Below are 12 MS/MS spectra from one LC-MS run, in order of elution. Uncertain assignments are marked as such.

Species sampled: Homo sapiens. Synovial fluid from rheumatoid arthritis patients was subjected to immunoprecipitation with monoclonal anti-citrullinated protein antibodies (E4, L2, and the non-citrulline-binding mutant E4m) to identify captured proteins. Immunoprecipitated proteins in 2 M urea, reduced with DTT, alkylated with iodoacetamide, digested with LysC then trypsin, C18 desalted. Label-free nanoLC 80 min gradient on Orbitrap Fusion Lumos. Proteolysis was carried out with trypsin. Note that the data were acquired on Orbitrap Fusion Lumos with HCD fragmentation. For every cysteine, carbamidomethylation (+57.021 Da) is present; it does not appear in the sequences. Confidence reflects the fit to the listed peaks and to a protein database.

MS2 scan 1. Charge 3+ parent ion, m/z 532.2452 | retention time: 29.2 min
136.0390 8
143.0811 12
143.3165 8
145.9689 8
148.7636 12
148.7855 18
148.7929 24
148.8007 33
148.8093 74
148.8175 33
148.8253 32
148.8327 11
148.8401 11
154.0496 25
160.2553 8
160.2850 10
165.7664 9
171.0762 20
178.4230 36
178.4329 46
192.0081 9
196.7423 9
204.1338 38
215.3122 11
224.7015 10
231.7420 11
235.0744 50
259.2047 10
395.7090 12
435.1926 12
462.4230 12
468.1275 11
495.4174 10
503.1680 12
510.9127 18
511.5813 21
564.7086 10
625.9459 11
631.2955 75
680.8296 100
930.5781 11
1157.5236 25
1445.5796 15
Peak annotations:
- 680.8296: y12^2+
- 631.2955: y11^2+
- 235.0744: b2
- 204.1338: y2
- 171.0762: b2-64
- 510.9127: precursor-64^3+
- 435.1926: b4
ID: SM(ox)VTEDLCRAPDGK - 70%

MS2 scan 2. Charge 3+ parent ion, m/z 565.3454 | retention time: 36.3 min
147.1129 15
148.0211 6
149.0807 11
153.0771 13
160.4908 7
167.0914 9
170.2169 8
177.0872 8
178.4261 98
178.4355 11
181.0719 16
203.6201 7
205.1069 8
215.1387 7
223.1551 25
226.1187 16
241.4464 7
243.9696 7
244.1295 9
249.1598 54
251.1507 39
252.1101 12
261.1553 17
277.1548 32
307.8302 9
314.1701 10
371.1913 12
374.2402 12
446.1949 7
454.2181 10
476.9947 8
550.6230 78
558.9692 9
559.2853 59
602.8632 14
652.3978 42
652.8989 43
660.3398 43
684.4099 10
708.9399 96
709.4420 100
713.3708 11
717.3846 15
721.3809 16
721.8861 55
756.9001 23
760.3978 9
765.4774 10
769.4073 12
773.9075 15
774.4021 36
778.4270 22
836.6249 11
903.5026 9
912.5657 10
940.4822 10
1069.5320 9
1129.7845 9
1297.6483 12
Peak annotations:
- 709.4420: y13^2+ iso1
- 708.9399: y13^2+
- 249.1598: a2
- 652.8989: y12^2+ iso1
- 652.3978: y12^2+
- 277.1548: b2
- 147.1129: y1
- 602.8632: y11^2+
- 765.4774: y14^2+
- 684.4099: y6
- 912.5657: b8
ID: YLIVVRPAPPPSQKK picked at isotope +1 - 99%

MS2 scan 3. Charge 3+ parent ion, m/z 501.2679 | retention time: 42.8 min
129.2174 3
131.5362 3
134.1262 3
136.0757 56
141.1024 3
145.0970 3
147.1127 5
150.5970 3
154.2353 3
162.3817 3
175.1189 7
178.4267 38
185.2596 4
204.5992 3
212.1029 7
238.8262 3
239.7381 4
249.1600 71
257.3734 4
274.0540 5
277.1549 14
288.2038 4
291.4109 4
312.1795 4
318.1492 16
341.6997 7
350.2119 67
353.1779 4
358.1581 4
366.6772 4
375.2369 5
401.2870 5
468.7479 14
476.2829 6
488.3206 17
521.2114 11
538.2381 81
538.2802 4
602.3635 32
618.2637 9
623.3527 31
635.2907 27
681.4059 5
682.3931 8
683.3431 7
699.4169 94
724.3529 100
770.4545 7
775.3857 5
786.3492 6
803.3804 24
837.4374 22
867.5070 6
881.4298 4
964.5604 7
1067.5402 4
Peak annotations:
- 699.4169: y6
- 538.2381: b4
- 350.2119: y6^2+
- 602.3635: y5
- 635.2907: b5
- 803.3804: b7
- 488.3206: y4
- 318.1492: b5^2+
- 521.2114: b4-17
- 618.2637: b5-17
- 682.3931: y6-17
- 341.6997: y6-17^2+
- 964.5604: y9
- 770.4545: y7
- 175.1189: y1
- 212.1029: int PN
- 867.5070: y8
- 786.3492: b7-17
- 681.4059: y6-18
- 401.2870: y3
- 775.3857: a7
- 366.6772: b6^2+
- 288.2038: y2
- 358.1581: b6-17^2+
ID: (carb)-QTHQPPAPNSLIR - 50%

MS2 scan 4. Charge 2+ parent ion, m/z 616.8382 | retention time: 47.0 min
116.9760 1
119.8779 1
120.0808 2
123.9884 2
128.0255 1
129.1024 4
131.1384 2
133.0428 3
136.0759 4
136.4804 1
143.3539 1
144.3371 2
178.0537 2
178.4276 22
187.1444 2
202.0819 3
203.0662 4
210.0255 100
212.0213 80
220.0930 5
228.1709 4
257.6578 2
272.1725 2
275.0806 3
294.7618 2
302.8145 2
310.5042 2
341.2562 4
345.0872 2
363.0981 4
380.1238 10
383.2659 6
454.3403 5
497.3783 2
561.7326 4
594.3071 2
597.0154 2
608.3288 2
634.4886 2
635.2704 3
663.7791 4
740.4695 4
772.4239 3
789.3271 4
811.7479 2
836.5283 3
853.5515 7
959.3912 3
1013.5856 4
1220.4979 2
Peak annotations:
- 380.1238: y3
- 853.5515: b8
- 220.0930: y2
- 454.3403: b4
- 740.4695: b7
- 363.0981: y3-17
- 1013.5856: b9
- 203.0662: y2-17
- 228.1709: b2
- 341.2562: b3
- 836.5283: b8-17
- 202.0819: y2-18
- 133.0428: imm(C(cam))
- 608.3288: precursor-17^2+
ID: VKLIANTLCNS - 99%

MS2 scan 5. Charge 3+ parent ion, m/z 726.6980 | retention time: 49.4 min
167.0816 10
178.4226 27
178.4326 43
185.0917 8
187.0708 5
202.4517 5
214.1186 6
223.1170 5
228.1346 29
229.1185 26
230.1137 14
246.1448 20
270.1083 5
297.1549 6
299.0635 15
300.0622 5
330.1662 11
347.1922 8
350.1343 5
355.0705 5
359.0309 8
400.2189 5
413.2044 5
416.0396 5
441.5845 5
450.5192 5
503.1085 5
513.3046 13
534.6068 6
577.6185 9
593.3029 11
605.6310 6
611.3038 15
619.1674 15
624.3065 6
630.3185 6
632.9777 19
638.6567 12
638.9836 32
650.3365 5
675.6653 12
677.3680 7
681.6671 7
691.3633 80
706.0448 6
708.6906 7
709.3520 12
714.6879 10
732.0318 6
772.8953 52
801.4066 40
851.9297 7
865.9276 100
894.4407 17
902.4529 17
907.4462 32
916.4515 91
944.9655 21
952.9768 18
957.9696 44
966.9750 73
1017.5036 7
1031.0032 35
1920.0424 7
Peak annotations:
- 865.9276: b15^2+
- 916.4515: b16^2+
- 691.3633: b12^2+
- 966.9750: b17^2+
- 772.8953: b13^2+
- 957.9696: b17-18^2+
- 801.4066: b14^2+
- 1031.0032: b18^2+
- 907.4462: b16-18^2+
- 228.1346: y2-18
- 229.1185: y2-17
- 246.1448: y2
- 230.1137: int TQ
- 593.3029: b10^2+
- 330.1662: y3-17
- 347.1922: y3
- 187.0708: int GE
- 350.1343: int YGE
ID: CPGRRPALNYPVYGETTQV - 90%

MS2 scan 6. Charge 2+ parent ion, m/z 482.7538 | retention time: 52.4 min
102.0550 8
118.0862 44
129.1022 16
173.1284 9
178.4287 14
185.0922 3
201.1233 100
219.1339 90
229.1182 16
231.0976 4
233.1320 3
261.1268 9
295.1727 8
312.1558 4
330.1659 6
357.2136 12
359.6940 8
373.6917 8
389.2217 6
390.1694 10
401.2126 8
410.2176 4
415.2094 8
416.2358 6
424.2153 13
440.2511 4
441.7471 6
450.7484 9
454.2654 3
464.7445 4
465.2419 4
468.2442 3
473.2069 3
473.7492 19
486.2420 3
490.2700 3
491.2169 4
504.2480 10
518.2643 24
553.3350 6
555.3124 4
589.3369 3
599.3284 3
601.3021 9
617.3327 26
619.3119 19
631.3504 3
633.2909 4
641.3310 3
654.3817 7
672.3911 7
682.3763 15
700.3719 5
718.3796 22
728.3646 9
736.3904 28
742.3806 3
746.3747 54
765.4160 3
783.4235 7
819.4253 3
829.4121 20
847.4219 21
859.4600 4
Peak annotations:
- 201.1233: a2
- 219.1339: y2
- 746.3747: b6
- 118.0862: y1
- 736.3904: y6
- 617.3327: b5
- 518.2643: int KM(ox)LE
- 718.3796: y6-18
- 847.4219: b7
- 829.4121: b7-18
- 473.7492: precursor-18^2+
- 229.1182: b2
- 682.3763: b6-64
- 424.2153: b7^2+
- 357.2136: b3
- 390.1694: int M(ox)LE
- 504.2480: b4
- 261.1268: int M(ox)L
- 728.3646: b6-18
- 359.6940: y6-18^2+
- 415.2094: b7-18^2+
- 373.6917: b6^2+
- 102.0550: imm(E)
- 672.3911: y6-64
- 783.4235: b7-64
- 389.2217: int LKM(ox)
- 553.3350: b5-64
- 416.2358: y7-18^2+
- 330.1659: y3-18
- 491.2169: int M(ox)LET
- 440.2511: b4-64
- 231.0976: int ET
- 486.2420: b4-18
- 589.3369: a5
- 819.4253: a7
- 233.1320: int M(ox)L-28
ID: DLKM(ox)LETV - 99%

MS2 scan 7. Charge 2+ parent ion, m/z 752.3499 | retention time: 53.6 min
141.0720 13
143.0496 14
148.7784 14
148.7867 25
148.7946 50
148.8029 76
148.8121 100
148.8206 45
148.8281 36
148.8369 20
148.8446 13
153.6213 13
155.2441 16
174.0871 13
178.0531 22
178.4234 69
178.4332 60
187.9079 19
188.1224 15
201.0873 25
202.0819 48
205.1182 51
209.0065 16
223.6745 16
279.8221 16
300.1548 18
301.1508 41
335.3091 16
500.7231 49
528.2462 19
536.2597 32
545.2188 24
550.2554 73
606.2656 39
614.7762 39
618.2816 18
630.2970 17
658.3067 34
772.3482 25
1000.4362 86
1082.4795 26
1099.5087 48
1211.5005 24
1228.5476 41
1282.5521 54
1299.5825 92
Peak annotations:
- 1299.5825: b12
- 1000.4362: b9
- 1282.5521: b12-17
- 205.1182: y2
- 202.0819: b2
- 1099.5087: b10
- 1228.5476: b11
- 301.1508: b3
- 658.3067: b6
- 1082.4795: b10-17
- 772.3482: b7
- 545.2188: b5
- 300.1548: int VEA
- 174.0871: a2
ID: NSVDELNNNVEAVS - 99%

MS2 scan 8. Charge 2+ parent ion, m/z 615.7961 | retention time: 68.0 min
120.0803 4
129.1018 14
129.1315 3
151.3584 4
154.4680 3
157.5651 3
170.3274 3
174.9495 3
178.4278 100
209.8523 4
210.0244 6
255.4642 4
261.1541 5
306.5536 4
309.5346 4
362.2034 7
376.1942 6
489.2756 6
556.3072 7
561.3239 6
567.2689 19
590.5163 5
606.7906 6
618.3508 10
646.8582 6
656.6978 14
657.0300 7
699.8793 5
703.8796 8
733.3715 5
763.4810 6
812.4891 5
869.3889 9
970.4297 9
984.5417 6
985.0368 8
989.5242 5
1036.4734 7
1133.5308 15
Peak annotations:
- 567.2689: y10^2+
- 1133.5308: y10
- 129.1018: y1-18
- 869.3889: b8
- 970.4297: b9
- 1036.4734: y9
- 362.2034: y3
- 606.7906: precursor-18^2+
- 261.1541: y2
- 733.3715: y6
ID: PPSSEELETNK - 99%

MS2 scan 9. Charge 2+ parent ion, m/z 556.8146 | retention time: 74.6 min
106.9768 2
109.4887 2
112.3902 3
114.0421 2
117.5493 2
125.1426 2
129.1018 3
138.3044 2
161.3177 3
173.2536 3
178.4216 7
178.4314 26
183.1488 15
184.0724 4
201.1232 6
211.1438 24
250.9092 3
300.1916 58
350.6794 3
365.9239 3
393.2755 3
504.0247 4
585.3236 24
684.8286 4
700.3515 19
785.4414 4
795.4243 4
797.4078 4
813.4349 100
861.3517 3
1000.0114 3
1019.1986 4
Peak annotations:
- 813.4349: b7
- 300.1916: y3
- 585.3236: b5
- 211.1438: int IP
- 700.3515: b6
- 183.1488: int IP-28
- 201.1232: a2
- 785.4414: a7
- 795.4243: b7-18
- 350.6794: b6^2+
ID: DLKVEDIPLA - 65%

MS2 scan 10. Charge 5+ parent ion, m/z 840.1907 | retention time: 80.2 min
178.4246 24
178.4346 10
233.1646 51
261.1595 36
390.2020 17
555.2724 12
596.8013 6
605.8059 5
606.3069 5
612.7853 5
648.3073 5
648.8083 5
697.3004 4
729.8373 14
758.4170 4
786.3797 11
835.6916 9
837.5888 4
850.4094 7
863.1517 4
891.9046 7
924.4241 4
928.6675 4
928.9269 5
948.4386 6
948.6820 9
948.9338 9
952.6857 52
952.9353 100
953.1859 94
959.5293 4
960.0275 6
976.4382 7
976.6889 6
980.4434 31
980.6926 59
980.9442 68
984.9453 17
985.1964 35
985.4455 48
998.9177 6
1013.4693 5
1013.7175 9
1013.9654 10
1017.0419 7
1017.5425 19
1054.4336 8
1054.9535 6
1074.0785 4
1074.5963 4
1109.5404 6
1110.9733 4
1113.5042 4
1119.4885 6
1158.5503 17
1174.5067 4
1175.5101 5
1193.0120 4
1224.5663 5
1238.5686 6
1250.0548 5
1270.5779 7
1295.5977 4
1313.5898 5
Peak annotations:
- 980.9442: b16-18^2+
- 233.1646: a2
- 261.1595: b2
- 1158.5503: y20^2+
- 390.2020: b3
- 729.8373: y13^2+
- 555.2724: y10^2+
- 786.3797: y14^2+
- 850.4094: y15^2+
- 1238.5686: y21^2+
- 1109.5404: y10
- 1224.5663: y11
- 1313.5898: b21^2+
- 648.8083: y12^2+ iso1
- 612.7853: y11^2+
- 648.3073: y12^2+
- 697.3004: y6
- 924.4241: y8
- 1193.0120: b19^2+
- 1295.5977: y12
ID: FLEPFDIDDHQQVHCPYDQLQIYAN(deam)GKNIGEFCGK - 90%

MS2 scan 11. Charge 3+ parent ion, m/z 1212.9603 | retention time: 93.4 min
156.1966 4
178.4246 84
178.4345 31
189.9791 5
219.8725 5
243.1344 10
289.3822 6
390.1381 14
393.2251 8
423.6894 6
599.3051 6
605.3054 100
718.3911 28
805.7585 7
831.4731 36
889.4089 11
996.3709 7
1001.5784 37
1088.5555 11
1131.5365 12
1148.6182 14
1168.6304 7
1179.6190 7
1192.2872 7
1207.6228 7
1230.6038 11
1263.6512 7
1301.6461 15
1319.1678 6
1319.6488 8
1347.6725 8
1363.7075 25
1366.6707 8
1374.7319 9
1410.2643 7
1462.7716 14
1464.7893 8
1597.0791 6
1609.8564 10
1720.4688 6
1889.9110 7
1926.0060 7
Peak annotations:
- 605.3054: y5
- 1001.5784: y9
- 831.4731: y7
- 718.3911: y6
- 1363.7075: y12
- 1301.6461: b12
- 1148.6182: y10
- 1462.7716: y13
- 1131.5365: b10
- 1230.6038: b11
- 889.4089: b8
- 1609.8564: y14
- 243.1344: b2
- 1374.7319: y25^2+
- 393.2251: y3
- 1168.6304: y21^2+
- 1410.2643: y26^2+
- 599.3051: int PSVSVE
ID: LEVANM(diox)QAELVAKPSVSVEFVTNM(ox)GIIIPDFAR - 35%

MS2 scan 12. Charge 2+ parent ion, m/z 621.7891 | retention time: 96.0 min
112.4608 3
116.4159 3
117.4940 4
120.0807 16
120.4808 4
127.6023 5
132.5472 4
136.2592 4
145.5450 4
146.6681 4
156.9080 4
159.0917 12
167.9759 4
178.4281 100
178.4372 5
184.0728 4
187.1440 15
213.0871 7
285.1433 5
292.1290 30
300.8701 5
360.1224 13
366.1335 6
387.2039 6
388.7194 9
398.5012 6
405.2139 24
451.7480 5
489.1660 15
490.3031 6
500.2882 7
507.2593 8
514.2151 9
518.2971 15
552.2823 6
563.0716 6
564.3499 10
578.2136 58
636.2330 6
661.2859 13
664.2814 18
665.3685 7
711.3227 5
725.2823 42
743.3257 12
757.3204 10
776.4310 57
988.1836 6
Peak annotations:
- 578.2136: y5
- 725.2823: y6
- 292.1290: b3
- 405.2139: b4
- 120.0807: imm(F)
- 518.2971: b5
- 489.1660: int PDM(ox)E
- 661.2859: y6-64
- 360.1224: int PDM(ox)
- 514.2151: y5-64
- 665.3685: b6
- 500.2882: b5-18
- 387.2039: b4-18
- 366.1335: y3
- 490.3031: a5
ID: SGFLLFPDM(ox)EA - 99%